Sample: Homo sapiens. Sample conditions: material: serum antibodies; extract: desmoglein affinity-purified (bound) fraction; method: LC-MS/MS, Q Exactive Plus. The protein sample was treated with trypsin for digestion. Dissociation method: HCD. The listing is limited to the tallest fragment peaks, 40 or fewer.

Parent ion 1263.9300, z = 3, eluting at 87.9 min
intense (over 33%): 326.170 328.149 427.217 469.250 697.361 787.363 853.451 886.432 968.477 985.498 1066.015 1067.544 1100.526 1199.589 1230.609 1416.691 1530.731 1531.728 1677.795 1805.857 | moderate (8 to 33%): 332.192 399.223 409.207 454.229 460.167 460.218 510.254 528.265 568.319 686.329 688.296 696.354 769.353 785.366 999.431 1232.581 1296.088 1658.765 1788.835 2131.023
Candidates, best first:
#1 TPEVTC(cam)VVVDVSQEDPEVQFNWYVDGVEVHNAK picked at isotope +1	high, 85%
#2 TPEVTC(cam)VVVDVSQ(deam)EDPEVQFNWYVDGVEVHNAK	very low, 5%
Chemical formula: C167H250N42O57S; Calculated monoisotopic mass: 3787.7676 Da; Explained intensity: 93%; Bonds covered: 22 of 32; From protein: Immunoglobulin heavy constant gamma 4 (IGHG4, P01861); Residues: 136-168
Interpreted peaks for the first candidate: 326.170 int. PEV, 328.149 b3+, 332.192 y3+, 399.223 a4+, 409.207 b4-H2O+, 427.217 b4+, 454.229 int. PEVQ, 460.167 int. SQED, 460.218 int. VTC(cam)V, 469.250 y4+, 510.254 b5-H2O+, 528.265 b5+, 568.319 y5+, 688.296 b6+, 697.361 y6+, 769.353 b7-H2O+, 787.363 b7+, 853.451 y8+, 886.432 b8+, 968.477 y9+, 985.498 b9+, 1066.015 y18++, 1067.544 y10+, 1100.526 b10+, 1199.589 b11+, 1230.609 y11+, 1416.691 y12+, 1530.731 y13+, 1531.728 y13+ isotope, 1658.765 b15+, 1677.795 y14+, 1788.835 y15-NH3+, 1805.857 y15+, 2131.023 y18+